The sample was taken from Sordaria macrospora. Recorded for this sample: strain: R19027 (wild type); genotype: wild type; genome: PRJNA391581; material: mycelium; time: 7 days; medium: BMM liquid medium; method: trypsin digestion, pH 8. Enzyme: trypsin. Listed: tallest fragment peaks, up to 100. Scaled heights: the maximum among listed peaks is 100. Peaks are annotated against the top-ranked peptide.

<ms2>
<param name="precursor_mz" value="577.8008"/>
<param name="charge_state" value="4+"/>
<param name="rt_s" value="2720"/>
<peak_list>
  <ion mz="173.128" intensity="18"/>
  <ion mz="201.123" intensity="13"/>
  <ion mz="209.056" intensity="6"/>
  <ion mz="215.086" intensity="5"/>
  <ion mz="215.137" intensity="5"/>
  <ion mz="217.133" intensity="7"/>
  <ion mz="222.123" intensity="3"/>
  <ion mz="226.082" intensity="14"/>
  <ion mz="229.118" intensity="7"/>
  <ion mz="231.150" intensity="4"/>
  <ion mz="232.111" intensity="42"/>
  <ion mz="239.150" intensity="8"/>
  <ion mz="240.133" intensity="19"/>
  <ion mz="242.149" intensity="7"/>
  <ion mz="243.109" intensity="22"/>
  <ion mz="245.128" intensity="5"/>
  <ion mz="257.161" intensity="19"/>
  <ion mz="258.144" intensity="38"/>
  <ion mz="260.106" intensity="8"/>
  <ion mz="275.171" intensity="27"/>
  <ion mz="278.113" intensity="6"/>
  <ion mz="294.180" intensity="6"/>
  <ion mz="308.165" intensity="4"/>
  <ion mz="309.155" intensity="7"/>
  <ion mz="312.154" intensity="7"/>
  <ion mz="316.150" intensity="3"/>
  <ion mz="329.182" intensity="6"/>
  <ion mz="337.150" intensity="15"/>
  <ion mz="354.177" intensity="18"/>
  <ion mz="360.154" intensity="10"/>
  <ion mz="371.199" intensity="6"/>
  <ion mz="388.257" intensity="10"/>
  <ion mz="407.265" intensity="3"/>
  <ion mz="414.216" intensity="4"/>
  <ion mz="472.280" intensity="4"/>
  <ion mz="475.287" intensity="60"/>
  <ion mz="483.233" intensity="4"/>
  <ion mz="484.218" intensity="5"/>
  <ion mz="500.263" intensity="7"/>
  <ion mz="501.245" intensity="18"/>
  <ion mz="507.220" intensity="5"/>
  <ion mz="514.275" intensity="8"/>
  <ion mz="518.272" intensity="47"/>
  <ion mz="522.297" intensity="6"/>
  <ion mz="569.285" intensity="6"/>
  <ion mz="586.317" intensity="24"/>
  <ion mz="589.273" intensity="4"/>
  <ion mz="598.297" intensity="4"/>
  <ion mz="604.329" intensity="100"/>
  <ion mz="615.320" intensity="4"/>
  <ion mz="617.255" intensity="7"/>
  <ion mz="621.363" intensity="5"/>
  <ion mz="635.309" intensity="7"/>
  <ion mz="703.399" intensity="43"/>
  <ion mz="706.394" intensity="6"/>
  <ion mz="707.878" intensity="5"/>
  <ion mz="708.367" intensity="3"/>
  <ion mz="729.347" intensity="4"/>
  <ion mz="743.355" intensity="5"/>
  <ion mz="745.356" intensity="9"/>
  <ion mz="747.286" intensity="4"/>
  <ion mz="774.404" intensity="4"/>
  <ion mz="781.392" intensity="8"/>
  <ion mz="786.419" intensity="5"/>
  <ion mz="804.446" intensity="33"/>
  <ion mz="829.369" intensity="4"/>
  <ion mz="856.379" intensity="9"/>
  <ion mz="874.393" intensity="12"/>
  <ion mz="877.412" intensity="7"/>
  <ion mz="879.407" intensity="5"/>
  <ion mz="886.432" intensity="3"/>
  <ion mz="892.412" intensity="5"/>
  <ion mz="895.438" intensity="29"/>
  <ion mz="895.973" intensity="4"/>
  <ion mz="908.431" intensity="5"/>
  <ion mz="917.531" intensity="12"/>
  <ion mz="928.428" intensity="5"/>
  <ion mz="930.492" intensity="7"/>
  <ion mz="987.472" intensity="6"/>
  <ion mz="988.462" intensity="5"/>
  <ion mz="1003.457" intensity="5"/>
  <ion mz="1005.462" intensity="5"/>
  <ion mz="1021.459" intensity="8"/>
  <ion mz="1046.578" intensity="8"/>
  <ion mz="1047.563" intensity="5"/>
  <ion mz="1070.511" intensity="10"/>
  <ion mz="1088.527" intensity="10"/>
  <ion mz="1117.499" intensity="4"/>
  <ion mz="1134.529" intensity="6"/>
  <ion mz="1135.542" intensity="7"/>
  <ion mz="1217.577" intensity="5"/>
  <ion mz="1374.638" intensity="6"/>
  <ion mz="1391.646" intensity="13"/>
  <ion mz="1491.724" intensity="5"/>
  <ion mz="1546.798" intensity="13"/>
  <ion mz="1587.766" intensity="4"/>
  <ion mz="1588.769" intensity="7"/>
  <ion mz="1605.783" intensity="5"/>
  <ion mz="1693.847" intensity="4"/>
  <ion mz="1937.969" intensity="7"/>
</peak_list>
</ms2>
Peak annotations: y2 at 275.171, y3 at 388.257, y4 at 475.287, y5 at 604.329, y6 at 703.399, y7 at 804.446, y8 at 917.531, y9 at 1046.578, y13 at 1546.798, y14 at 1693.847, y15 2+ at 895.973, y16 at 1937.969, b2 at 243.109, b3 at 371.199, b4 at 518.272, b5 at 615.320, b5 2+ at 308.165, b7 at 877.412, b8 at 1005.462, b9 at 1134.529, b11 at 1391.646, b13 at 1605.783, y2-H2O at 257.161, y2-NH3 at 258.144, y5-H2O at 586.317, y12-NH3 2+ at 707.878, b2-NH3 at 226.082, b3-NH3 at 354.177, b4-H2O at 500.263, b4-NH3 at 501.245, b5-NH3 at 598.297, b6-NH3 at 745.356, b8-H2O at 987.472, b8-NH3 at 988.462, b9-NH3 at 1117.499, b11-NH3 at 1374.638, b13-H2O at 1587.766, b13-NH3 at 1588.769, TV-CO internal at 173.128, TV internal at 201.123, IT internal at 215.137, FP-CO internal at 217.133, VE internal at 229.118, IQ internal at 242.149, FP internal at 245.128, VES internal at 316.150, SIQ internal at 329.182, PFD internal at 360.154, FPFD internal at 507.220, PFDQE internal at 617.255
Best hit: NQKFPFDQEKEITVESIQK
Chance of being right: 99%
Precursor error: -0.3 ppm; Bonds covered: 16 of 18; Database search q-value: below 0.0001; Protein match: Protein disulfide-isomerase (SMACR_00384, A0A8S8ZR77); Residues: 312-330; Species: Sordaria macrospora; Neutral mass: 2307.174 Da
Likely interfering peptide: C[Carbamidomethyl]VNC[Carbamidomethyl]VDLFK, charge 2, m/z 577.77; its peaks: b2 at 260.106, y2 at 294.180, y3 at 407.265, y5 at 621.363, y6 at 781.392, y7 at 895.438